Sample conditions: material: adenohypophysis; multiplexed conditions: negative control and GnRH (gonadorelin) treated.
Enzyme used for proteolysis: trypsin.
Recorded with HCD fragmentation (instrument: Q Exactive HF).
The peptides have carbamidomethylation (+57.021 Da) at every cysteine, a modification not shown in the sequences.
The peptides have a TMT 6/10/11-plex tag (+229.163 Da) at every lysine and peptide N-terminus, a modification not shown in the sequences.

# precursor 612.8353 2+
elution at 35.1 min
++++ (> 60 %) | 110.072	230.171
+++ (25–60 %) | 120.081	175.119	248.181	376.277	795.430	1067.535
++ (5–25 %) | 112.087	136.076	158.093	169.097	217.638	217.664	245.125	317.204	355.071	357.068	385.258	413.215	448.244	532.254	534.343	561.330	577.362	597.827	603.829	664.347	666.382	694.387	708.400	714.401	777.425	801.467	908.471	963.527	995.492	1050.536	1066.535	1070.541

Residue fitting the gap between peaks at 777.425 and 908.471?
The match is methionine (M): gap 131.046, residue mass 131.040.

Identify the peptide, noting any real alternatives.
SMIFSPASR
Confidence: confident, 99%

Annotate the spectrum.
  230.171 tag ion
  175.119 y1
  120.081 F immonium
  795.430 b5
  603.829 prec-H2O^2
  561.330 b3
  448.244 b2
  708.400 b4
  777.425 y7
  413.215 y4-NH3
  908.471 y8
  317.204 b1
  664.347 y6
  158.093 y1-NH3
  963.527 b7
  112.087 R-NH3 immonium
  245.125 y2-NH3

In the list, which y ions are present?
y1, y6, y7 and y8.